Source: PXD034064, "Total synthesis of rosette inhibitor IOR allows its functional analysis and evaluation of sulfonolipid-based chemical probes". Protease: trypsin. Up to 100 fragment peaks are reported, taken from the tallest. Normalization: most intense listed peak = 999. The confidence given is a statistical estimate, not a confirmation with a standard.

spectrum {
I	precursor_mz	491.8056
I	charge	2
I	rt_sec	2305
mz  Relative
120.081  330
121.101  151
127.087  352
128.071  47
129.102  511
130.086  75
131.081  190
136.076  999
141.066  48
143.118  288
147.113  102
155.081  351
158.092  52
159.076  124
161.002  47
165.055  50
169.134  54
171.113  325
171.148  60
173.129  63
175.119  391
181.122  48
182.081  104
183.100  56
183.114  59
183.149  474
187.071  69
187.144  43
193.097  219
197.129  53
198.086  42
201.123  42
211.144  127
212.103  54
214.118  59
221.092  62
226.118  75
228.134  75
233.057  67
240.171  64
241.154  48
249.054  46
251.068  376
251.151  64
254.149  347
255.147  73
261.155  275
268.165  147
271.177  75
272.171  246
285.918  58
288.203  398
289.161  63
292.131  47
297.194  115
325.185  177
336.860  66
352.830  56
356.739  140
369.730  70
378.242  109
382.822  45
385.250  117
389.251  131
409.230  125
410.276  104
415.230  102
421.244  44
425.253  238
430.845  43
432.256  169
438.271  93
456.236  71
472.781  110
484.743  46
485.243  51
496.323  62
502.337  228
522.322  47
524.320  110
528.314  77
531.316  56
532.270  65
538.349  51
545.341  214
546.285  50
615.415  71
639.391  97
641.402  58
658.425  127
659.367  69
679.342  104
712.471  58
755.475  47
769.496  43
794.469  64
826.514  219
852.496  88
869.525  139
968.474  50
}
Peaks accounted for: 129.102 = y1-H2O | 130.086 = y1-NH3 | 143.118 = a2 | 147.113 = y1 | 171.113 = b2 | 228.134 = b3 | 261.155 = y2 | 297.194 = a4 | 325.185 = b4 | 369.730 = y6-NH3^2 | 378.242 = y6^2 | 410.276 = a5 | 415.230 = y3-NH3 | 432.256 = y3 | 438.271 = b5 | 528.314 = y4-NH3 | 545.341 = y4 | 641.402 = y5-NH3 | 658.425 = y5 | 755.475 = y6 | 852.496 = y8-NH3 | 869.525 = y8
Proposed peptides:
1. LGGPIIK(+43.01)NK, probable, 90%
Mods: carbamylation on K7 | Chemical formula: C44H79N13O12 | Theoretical neutral mass: 981.5971 Da | Error: -0.5 ppm | Matched intensity: 26% | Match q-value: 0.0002 | Neutral mass: 981.597 Da